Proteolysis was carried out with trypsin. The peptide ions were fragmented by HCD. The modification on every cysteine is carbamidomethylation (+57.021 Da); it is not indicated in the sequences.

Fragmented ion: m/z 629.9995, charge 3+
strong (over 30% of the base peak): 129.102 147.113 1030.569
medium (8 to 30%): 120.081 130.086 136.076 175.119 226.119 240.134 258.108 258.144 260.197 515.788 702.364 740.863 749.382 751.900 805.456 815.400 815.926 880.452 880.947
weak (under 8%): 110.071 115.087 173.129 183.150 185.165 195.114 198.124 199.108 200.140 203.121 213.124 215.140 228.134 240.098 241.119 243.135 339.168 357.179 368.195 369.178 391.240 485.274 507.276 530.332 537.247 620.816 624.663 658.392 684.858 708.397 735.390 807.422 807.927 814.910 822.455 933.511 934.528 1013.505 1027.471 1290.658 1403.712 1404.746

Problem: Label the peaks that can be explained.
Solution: [(129.102, "y1-H2O"), (130.086, "y1-NH3"), (147.113, "y1"), (240.134, "b2-H2O"), (241.119, "b2-NH3"), (258.144, "b2"), (260.197, "y2"), (339.168, "int. EQV-H2O"), (357.179, "int. EQV"), (368.195, "b3-H2O"), (369.178, "b3-NH3"), (391.240, "y3"), (485.274, "b4"), (684.858, "b11(2+)"), (702.364, "y11(2+)"), (740.863, "b12-NH3(2+)"), (749.382, "b12(2+)"), (751.900, "y12(2+)"), (807.422, "y13-NH3(2+)"), (807.927, "y13-NH3(2+) iso1"), (814.910, "b13(2+)"), (815.926, "y13(2+)"), (880.452, "y14(2+)"), (880.947, "y14(2+) iso1"), (1290.658, "y10"), (1403.712, "y11")]

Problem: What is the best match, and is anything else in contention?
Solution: KEQVLELERENEMLK
Reliability: very strong, 99%
Alternative assignments: none found